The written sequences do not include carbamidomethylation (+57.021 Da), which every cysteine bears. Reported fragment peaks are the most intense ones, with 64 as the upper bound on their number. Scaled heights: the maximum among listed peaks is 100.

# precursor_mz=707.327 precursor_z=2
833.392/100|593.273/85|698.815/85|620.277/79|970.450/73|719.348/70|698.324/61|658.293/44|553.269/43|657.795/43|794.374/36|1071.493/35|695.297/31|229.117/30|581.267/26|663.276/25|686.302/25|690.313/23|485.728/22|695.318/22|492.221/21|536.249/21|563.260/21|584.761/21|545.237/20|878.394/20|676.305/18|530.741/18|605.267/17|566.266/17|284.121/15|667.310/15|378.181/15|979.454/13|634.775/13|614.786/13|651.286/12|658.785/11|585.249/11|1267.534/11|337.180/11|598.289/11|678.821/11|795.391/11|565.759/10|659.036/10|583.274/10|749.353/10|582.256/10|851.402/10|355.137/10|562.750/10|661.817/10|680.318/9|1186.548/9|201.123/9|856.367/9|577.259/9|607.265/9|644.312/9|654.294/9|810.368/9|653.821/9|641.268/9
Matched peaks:
ion	m/z
y3 +CAK	378.181
y5 +GG	492.221
y6 +A	563.260
y7 +G	620.277
y8 +V	719.348
y9 +N	833.392
y10 +H	970.450
y10^2+	485.728
y11 +T	1071.493
y11^2+	536.249
y12^2+ +N	593.273
y13^2+ +E	657.795
b2 +VE	229.117
b5 +NTH	581.267
b6 +N	695.318
b7 +V	794.374
b8 +G	851.402
b10 +AG	979.454
b13 +GCA	1267.534
y12-NH3^2+	584.761
a2	201.123
a5	553.269
a6	667.310
precursor-H2O^2+	698.324
precursor-NH3^2+	698.815
y13^2+ M+1	658.293
Potential peptides: {"VENTHNVGAGGCAK": "very high, 99%"}
PTMs: only the fixed ones; Share of listed intensity explained: 67%; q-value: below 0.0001; Precursor neutral mass: 1412.639 Da; Order not shown by the fragments: C12-A13

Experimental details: The sample was obtained from Homo sapiens. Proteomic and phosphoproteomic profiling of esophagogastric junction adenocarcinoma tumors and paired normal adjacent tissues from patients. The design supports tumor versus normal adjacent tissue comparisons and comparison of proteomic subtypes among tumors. Sample details: material: esophagogastric junction tissue. The digest was prepared with trypsin. The instrument in this experiment was autoflex.